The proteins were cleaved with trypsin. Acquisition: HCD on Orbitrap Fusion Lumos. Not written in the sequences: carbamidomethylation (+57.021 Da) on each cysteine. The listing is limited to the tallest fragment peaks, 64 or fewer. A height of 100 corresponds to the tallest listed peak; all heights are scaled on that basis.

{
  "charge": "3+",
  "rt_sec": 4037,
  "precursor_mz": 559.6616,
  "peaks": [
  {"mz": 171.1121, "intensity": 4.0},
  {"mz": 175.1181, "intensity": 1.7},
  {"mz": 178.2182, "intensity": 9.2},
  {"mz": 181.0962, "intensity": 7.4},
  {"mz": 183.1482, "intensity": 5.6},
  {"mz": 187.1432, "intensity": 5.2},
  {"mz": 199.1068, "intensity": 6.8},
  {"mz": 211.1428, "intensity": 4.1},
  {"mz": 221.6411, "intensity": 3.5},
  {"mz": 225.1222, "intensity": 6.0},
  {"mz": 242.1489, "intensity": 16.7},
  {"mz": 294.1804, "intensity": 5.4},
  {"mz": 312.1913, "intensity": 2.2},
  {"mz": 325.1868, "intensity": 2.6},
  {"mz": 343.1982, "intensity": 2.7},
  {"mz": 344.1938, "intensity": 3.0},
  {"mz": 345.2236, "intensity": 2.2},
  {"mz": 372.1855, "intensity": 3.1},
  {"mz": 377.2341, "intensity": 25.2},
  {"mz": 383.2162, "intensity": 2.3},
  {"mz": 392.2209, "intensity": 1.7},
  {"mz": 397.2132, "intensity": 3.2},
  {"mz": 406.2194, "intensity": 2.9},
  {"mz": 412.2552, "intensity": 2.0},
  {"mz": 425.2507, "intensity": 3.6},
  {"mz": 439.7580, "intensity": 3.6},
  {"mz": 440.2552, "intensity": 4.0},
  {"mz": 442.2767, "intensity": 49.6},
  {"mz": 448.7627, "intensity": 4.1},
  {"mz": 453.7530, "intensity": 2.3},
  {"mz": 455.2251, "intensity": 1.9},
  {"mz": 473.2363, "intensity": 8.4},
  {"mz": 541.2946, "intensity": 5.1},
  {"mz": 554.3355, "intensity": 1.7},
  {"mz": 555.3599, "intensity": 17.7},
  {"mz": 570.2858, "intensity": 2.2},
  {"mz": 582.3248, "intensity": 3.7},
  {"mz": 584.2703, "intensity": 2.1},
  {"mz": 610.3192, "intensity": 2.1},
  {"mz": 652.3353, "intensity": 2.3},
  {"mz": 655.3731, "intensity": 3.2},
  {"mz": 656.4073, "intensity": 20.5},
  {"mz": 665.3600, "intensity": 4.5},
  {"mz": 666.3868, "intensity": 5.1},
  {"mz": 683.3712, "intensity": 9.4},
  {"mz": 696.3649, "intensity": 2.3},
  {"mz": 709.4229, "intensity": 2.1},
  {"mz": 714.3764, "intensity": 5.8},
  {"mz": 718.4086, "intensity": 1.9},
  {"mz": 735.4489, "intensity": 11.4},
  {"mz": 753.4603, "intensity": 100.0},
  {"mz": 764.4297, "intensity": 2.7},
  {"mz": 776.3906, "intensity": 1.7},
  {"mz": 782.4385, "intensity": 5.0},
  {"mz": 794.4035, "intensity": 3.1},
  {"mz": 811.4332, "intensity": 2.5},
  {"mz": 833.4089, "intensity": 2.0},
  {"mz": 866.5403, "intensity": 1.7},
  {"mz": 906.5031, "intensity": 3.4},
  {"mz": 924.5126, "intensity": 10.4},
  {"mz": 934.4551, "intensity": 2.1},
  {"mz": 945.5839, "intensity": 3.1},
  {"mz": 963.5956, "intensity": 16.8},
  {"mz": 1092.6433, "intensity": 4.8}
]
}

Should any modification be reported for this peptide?
Yes. To be listed: a diglycine remnant of ubiquitin on K4.

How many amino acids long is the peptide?
Number of residues: 14.

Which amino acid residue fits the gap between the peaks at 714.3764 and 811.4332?
A difference of 97.0568 is observed; it matches proline (P), residue mass 97.0528.

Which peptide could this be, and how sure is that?
IQTK[GG]EPLPTLPLGR [0.99]

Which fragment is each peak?
175.1181 is y1; 345.2236 is y3; 442.2767 is y4; 221.6411 is y4(2+); 555.3599 is y5; 656.4073 is y6; 753.4603 is y7; 377.2341 is y7(2+); 866.5403 is y8; 963.5956 is y9; 1092.6433 is y10; 718.4086 is y12(2+); 782.4385 is y13(2+); 242.1489 is b2; 343.1982 is b3; 714.3764 is b5; 811.4332 is b6; 406.2194 is b6(2+); 924.5126 is b7; 425.2507 is y4-NH3; 735.4489 is y7-H2O; 945.5839 is y9-H2O; 225.1222 is b2-NH3; 325.1868 is b3-H2O; 696.3649 is b5-H2O; 794.4035 is b6-NH3; 397.2132 is b6-H2O(2+); 906.5031 is b7-H2O; 453.7530 is b7-H2O(2+); 171.1121 is internal-LG; 181.0962 is internal-PT-H2O; 183.1482 is internal-PL-CO; 199.1068 is internal-PT; 211.1428 is internal-PL; 294.1804 is internal-LPT-H2O; 312.1913 is internal-LPT; 344.1938 is internal-TK[GG]; 372.1855 is internal-K[GG]E; 455.2251 is internal-TK[GG]E-H2O; 473.2363 is internal-TK[GG]E; 570.2858 is internal-TK[GG]EP; 582.3248 is internal-K[GG]EPL

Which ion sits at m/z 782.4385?
m/z 782.4385 is identified as y13(2+), representing the last 13 residues (QTKEPLPTLPLGR), charge 2+.

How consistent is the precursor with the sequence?
Against the calculated m/z of 559.6613, the error is +0.5 ppm.

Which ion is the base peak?
Ion y7 is the peak at m/z 753.4603: the last 7 residues (PTLPLGR), charge 1+.

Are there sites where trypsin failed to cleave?
No missed cleavages.